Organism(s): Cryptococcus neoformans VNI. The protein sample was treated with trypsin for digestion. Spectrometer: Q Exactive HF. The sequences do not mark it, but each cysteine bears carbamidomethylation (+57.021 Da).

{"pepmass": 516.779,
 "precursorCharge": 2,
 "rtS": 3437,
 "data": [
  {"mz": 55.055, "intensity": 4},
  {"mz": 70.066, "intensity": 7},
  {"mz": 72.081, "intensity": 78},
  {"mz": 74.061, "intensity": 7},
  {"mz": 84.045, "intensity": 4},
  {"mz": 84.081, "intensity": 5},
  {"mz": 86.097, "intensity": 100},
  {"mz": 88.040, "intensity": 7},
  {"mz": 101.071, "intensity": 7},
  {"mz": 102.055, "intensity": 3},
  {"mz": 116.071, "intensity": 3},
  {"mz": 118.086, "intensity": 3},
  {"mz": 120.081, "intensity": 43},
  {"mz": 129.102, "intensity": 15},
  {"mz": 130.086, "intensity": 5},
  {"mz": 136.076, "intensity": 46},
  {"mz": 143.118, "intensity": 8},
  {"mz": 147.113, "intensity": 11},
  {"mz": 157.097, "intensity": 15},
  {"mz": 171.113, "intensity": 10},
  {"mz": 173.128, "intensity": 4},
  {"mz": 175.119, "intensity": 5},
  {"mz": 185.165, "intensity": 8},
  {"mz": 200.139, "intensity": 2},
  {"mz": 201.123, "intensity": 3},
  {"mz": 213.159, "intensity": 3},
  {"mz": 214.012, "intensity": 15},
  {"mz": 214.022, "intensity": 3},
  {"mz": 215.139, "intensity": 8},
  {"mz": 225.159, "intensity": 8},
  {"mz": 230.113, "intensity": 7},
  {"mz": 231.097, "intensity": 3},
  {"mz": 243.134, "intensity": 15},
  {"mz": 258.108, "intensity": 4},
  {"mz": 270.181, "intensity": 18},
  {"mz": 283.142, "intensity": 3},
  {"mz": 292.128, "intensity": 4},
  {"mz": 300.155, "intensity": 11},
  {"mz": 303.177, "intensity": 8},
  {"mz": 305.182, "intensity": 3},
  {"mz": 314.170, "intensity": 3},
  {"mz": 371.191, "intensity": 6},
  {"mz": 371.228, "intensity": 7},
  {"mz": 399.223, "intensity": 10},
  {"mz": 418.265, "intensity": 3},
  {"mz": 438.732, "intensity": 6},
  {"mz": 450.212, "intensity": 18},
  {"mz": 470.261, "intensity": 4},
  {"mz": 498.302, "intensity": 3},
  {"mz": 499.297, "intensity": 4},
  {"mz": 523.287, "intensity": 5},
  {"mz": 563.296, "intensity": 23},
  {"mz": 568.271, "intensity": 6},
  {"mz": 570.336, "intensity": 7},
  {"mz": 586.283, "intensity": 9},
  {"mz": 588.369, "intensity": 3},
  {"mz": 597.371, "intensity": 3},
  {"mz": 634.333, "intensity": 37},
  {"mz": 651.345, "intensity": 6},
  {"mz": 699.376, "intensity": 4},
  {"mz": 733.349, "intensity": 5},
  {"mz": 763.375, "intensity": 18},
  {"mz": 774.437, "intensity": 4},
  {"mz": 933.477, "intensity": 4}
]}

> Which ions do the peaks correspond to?
175.119 y1, 303.177 y2, 450.212 y3, 563.296 y4, 634.333 y5, 763.375 y6, 438.732 y7++, 933.477 y8, 157.097 b2, 270.181 b3, 399.223 b4, 470.261 b5, 499.297 y4-CH4SO, 570.336 y5-CH4SO, 699.376 y6-CH4SO, 129.102 a2, 371.228 a4, 143.118 int GL-CO, 171.113 int GL, 215.139 int LE-CO, 243.134 int LE, 300.155 int GLE, 314.170 int LEA, 371.191 int GLEA, 72.081 immonium V, 84.045 immonium E-H2O, 86.097 immonium L/I, 101.071 immonium Q, 102.055 immonium E

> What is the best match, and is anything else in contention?
VGLEALM(ox)QR (secure)
Looks chimeric with: DGKPSTFYQNYVK, 3+, precursor 516.26. Ions: 147.113 y1, 523.287 y4, 586.283 b6, 651.345 y5, 733.349 b7